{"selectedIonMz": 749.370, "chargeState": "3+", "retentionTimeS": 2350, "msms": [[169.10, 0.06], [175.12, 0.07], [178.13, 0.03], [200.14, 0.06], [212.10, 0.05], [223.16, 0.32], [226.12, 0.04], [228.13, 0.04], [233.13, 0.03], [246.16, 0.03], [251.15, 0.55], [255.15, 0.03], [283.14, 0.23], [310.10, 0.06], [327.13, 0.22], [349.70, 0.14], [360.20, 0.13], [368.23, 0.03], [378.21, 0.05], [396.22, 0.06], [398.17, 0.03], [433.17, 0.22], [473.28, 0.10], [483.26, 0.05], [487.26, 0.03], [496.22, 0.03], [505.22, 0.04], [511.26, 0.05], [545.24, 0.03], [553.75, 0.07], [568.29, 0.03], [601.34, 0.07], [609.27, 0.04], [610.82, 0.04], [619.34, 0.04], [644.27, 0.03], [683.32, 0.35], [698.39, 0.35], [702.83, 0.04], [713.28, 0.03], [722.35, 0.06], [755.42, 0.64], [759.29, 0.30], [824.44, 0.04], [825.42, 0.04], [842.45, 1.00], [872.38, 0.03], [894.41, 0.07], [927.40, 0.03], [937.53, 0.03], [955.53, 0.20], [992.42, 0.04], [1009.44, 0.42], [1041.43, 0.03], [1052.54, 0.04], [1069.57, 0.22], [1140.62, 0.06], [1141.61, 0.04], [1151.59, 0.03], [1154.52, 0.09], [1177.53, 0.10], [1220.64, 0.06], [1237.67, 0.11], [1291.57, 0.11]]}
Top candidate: HLPYGDPNDPANLSGPQINAR
Probability: 99%
Not ruled out: n/a
Modifications: none; Molecular formula: C97H148N30O32; Matched intensity: 89%; Bond coverage: 17 of 20; Residues the ladder does not order: H1-L2, P3-Y4, P7-N8
Fragment matches: 169.10 [int(PA)]; 175.12 [y1]; 200.14 [int(NL-CO)]; 212.10 [int(PN)]; 223.16 [a2]; 226.12 [int(PQ)]; 228.13 [int(NL)]; 246.16 [y2]; 251.15 [b2]; 283.14 [int(PAN)]; 327.13 [int(DPN)]; 349.70 [y6^2]; 360.20 [y3]; 378.21 [y7^2]; 396.22 [int(PANL)]; 398.17 [int(NDPA)]; 433.17 [int(PYGD)]; 473.28 [y4]; 483.26 [int(PANLS)]; 496.22 [b9-H2O^2]; 505.22 [b9^2]; 511.26 [b4]; 545.24 [b10-NH3^2]; 553.75 [b10^2]; 568.29 [b5]; 601.34 [y5]; 609.27 [int(PNDPAN)]; 610.82 [y12-NH3^2]; 619.34 [y12^2]; 644.27 [int(PYGDPN)]; 683.32 [b6]; 698.39 [y6]; 702.83 [b13^2]; 755.42 [y7]; 824.44 [y8-H2O]; 825.42 [y8-NH3]; 842.45 [y8]; 894.41 [b8]; 937.53 [y9-H2O]; 955.53 [y9]; 992.42 [b9-NH3]; 1009.44 [b9]; 1052.54 [y10-NH3]; 1069.57 [y10]; 1140.62 [y11]; 1177.53 [b11]; 1220.64 [y12-NH3]; 1237.67 [y12]; 1291.57 [b12]

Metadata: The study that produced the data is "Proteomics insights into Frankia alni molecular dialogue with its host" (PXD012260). The sample originates from Frankia alni ACN14a. Proteins briefly run into SDS-PAGE, excised as a single band, trypsin-digested; peptides analysed by nanoLC-MS/MS on a Q Exactive HF. Sample conditions: strain: ACN14a. Peptides were generated by digestion with trypsin.